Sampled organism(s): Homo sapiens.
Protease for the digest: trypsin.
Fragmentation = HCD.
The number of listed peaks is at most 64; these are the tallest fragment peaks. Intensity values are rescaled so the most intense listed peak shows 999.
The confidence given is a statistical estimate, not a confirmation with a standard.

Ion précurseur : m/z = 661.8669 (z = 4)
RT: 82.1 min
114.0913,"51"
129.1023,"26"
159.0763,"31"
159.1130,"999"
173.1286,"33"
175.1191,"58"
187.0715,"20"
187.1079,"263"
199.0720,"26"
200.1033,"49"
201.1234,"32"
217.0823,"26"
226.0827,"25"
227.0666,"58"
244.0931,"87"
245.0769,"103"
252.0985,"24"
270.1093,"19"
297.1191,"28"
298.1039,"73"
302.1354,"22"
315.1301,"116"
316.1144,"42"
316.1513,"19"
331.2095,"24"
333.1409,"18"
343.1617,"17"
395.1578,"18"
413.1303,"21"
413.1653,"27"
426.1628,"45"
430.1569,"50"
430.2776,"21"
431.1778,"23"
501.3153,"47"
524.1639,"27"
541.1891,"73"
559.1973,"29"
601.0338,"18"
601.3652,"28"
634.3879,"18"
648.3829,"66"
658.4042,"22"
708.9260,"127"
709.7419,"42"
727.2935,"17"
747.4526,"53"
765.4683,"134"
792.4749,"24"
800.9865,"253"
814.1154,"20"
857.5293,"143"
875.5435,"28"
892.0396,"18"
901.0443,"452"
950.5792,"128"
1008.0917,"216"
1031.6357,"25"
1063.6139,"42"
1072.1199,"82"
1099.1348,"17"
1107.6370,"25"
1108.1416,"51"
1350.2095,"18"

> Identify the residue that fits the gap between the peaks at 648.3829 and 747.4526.
The spacing of 99.0697 matches valine (V), whose residue mass is 99.0684.

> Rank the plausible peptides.
- SVEDAQDVSLALTQRGVKVFAVGVR [99%]

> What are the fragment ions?
* 175.12 = y1
* 331.21 = y3
* 430.28 = y4
* 501.32 = y5
* 648.38 = y6
* 747.45 = y7
* 875.54 = y8
* 1031.64 = y10
* 658.40 = y12^2
* 708.93 = y13^2
* 765.47 = y14^2
* 800.99 = y15^2
* 857.53 = y16^2
* 901.04 = y17^2
* 601.03 = y17^3
* 950.58 = y18^2
* 1008.09 = y19^2
* 1072.12 = y20^2
* 1107.64 = y21^2
* 187.11 = b2
* 316.15 = b3
* 431.18 = b4
* 792.47 = y15-NH3^2
* 892.04 = y17-H2O^2
* 1063.61 = y20-NH3^2
* 1099.13 = y21-NH3^2
* 413.17 = b4-H2O
* 727.29 = b7-H2O
* 159.11 = a2
* 159.08 = DA-CO internal
* 173.13 = SL-CO internal
* 187.07 = DA internal
* 200.10 = AQ internal
* 201.12 = SL internal
* 217.08 = ED-CO internal
* 227.07 = ED-H2O internal
* 244.09 = QD internal
* 245.08 = ED internal
* 298.10 = EDA-H2O internal
* 302.14 = DVS internal
* 315.13 = DAQ internal
* 316.11 = EDA internal
* 343.16 = QDV internal
* 430.16 = DAQD internal
* 601.37 = y17^3 13C
* 1108.14 = y21^2 13C

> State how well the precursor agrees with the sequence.
The m/z should be 661.8659 in theory, so the error is +1.5 ppm.

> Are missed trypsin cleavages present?
2 (after R15 and K18).

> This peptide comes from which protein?
Collagen alpha-3(VI) chain (COL6A3, P12111), residues 1755 to 1779.